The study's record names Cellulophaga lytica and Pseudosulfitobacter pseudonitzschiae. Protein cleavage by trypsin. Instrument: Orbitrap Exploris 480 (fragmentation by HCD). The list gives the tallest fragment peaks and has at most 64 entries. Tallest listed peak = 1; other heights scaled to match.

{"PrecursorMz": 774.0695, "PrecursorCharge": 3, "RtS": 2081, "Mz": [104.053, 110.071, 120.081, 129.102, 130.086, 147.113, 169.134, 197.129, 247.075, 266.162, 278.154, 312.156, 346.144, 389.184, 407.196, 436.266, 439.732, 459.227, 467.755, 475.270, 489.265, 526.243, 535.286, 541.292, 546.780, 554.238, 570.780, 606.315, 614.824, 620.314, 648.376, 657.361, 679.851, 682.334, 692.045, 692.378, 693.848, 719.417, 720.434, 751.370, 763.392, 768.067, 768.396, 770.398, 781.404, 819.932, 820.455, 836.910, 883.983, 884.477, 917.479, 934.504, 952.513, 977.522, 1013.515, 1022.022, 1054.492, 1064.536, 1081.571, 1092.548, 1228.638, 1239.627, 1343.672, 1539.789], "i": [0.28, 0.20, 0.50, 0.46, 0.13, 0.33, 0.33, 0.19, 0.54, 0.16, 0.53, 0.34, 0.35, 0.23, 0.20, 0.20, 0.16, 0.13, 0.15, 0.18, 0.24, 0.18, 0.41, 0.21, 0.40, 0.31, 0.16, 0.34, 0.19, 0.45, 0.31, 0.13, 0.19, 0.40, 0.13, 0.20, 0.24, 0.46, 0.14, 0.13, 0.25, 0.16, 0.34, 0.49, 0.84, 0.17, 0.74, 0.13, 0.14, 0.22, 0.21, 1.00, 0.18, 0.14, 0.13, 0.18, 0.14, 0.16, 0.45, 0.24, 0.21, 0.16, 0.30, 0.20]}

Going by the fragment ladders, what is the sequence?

The 3+ precursor ion, m/z 774.0695, has neutral mass 2319.187 Da.

y ions read from the C-terminal end; the starting point is water plus a proton (19.018):
y1 147.113: +128.095 = K
y2 278.154: +131.041 = M
y3 407.196: +129.042 = E
y4 535.286: +128.090 = K
y5 648.376: +113.090 = L/I
y6 719.417: +71.041 = A
y7 820.455: +101.038 = T
y8 934.504: +114.049 = N
y9 1081.571: +147.067 = F
y10 1228.638: +147.067 = F
y11 1343.672: +115.034 = D
y13 1539.789: +196.117 = perhaps P + V (order unknown)
Last y ion to whole peptide (MH+): 780.40 = a gap (residues unknown)

The b series is read from the N-terminus and starts from a proton (1.007):
b2 247.075: +246.068 = perhaps D + M (order unknown)
b3 346.144: +99.069 = V
b5 554.238: +208.094 = perhaps A + H (order unknown)
b6 682.334: +128.096 = K
b7 781.404: +99.070 = V
b9 977.522: +196.118 = perhaps P + V (order unknown)
b10 1092.548: +115.026 = D
b11 1239.627: +147.079 = F

Sequence with mass gaps: <246.068>V<208.094>KV<196.118>DFFNTALKEMK. Leu and Ile weigh the same, so both are written L.

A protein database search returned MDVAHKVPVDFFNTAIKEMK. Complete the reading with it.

The gap of 246.068 is MD, calculated 246.067.
The gap of 208.094 is AH, calculated 208.096.
The gap of 196.118 is PV, calculated 196.121.
Total: 2319.176 Da calculated, 2319.187 Da from the precursor.

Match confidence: 0.99
Peak identities: 104.053 immonium M; 110.071 immonium H; 120.081 immonium F; 129.102 y1-H2O; 130.086 y1-NH3; 147.113 y1; 169.134 internal-VP-CO; 197.129 internal-VP; 247.075 b2; 266.162 internal-HK; 278.154 y2; 312.156 internal-PVD; 346.144 b3; 389.184 y3-H2O; 407.196 y3; 436.266 internal-VAHK; 439.732 b8++; 459.227 internal-PVDF; 467.755 y8++; 489.265 b9++; 526.243 a5; 535.286 y4; 541.292 y9++; 546.780 b10++; 554.238 b5; 606.315 y10-NH3++; 614.824 y10++; 620.314 b11++; 648.376 y5; 682.334 b6; 692.045 y18+++; 692.378 y18+++ isotope; 693.848 b12++; 719.417 y6; 763.392 b7-H2O; 768.067 prec-H2O+++; 768.396 prec-NH3+++; 770.398 y13++; 781.404 b7; 819.932 y14++; 820.455 y7; 836.910 b15++; 883.983 y15++; 884.477 y15++ isotope; 917.479 y8-NH3; 934.504 y8; 952.513 y16++; 977.522 b9; 1013.515 b18-NH3++; 1022.022 b18++; 1064.536 y9-NH3; 1081.571 y9; 1092.548 b10; 1228.638 y10; 1239.627 b11; 1343.672 y11; 1539.789 y13